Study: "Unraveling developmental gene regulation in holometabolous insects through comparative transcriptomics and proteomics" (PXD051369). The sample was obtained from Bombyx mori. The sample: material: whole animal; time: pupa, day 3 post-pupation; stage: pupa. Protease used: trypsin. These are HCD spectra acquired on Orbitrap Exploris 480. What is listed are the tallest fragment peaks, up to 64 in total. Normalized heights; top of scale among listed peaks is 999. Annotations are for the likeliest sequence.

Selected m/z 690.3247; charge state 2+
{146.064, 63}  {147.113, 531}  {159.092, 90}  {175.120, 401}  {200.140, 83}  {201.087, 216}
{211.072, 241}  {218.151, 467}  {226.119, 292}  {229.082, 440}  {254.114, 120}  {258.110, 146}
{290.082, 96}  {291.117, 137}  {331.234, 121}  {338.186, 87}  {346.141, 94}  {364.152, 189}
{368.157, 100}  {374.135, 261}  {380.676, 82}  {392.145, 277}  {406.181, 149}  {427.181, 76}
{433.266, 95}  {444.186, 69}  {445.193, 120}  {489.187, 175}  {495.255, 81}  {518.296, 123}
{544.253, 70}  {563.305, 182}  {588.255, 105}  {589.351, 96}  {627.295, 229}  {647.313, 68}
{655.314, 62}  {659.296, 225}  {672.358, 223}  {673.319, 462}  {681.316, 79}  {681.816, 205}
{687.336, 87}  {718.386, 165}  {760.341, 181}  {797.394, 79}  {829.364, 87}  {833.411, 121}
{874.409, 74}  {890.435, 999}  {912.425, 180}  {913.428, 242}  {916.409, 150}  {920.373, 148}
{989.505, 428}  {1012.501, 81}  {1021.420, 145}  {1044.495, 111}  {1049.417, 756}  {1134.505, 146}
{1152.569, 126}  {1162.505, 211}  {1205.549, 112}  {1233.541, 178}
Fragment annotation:
- y1+ +K, 147.113
- y2+ +A, 218.151
- y3+ +I, 331.234
- b4+, 489.187
- b5+ +V, 588.255
- b6+ +A, 659.296
- b7+ +T, 760.341
- b7++, 380.676
- b8+ +C(cam), 920.373
- b9+ +E, 1049.417
- b10+ +I, 1162.505
- b11+ +A, 1233.541
- y2-H2O+, 200.140
- a9+, 1021.420
- a10+, 1134.505
- a11+, 1205.549
- precursor-H2O++, 681.316
- precursor-NH3++, 681.816
Plausible peptides:
* RGC(cam)DVATC(cam)EIAK - 99%
Elemental formula: C54H94N18O20S2 | Theoretical neutral mass: 1378.6333 Da | Error: +1.1 ppm | Explained intensity: 32% | Bond coverage: 8 of 11 | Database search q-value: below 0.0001 | Stretches of unproven order: R1-D4